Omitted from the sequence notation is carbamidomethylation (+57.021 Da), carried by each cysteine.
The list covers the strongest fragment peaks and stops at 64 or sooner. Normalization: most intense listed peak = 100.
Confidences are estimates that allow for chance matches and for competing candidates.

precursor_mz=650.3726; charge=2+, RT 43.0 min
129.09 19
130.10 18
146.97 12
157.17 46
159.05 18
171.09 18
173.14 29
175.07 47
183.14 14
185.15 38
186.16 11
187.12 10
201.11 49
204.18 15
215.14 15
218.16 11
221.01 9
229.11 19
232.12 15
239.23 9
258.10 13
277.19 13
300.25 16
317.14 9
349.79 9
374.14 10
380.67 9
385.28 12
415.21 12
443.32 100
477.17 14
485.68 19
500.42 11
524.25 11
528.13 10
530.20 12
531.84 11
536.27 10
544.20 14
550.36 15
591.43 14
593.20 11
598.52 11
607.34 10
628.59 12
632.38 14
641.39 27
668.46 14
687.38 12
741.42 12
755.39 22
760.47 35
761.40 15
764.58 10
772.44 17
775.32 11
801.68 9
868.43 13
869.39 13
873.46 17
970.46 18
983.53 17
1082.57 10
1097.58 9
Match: SLVDLSGSRPLR (secure, 99%)
PTMs: none | Molecular formula: C55H98N18O18 | Theoretical neutral mass: 1298.7306 Da | Explained intensity: 42% | Backbone bonds with an ion: 6 of 11 | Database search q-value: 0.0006 | Taxon: Mycolicibacterium smegmatis | Neutral mass: 1298.731 Da | Order not fixed by the main ion series: S1-L2, S6-R9, P10-L11
Fragment ions: 157.17 = y(1)-H2O, 173.14 = a(2), 175.07 = y(1), 183.14 = b(2)-H2O, 201.11 = b(2), 300.25 = b(3), 385.28 = y(3), 415.21 = b(4), 443.32 = y(8)++, 524.25 = y(4)-NH3, 528.13 = b(5), 550.36 = y(10)++, 641.39 = precursor-H2O++, 741.42 = b(8)-H2O, 755.39 = y(7)-NH3, 772.44 = y(7), 983.53 = y(9)-NH3, 1082.57 = y(10)-NH3

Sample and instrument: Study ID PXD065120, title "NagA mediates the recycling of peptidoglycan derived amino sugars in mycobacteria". The material is from Mycolicibacterium smegmatis. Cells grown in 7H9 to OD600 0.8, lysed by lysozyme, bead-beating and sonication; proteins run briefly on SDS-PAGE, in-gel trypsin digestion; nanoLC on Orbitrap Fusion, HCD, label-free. Recorded for this sample: material: whole cells; medium: Middlebrook 7H9; time: mid-exponential phase (OD600 0.8); genotype: nagA deletion mutant. The proteins were cleaved with trypsin. The peptides were measured on Orbitrap Fusion. Fragment masses are of low resolution, good to about 0.5 m/z.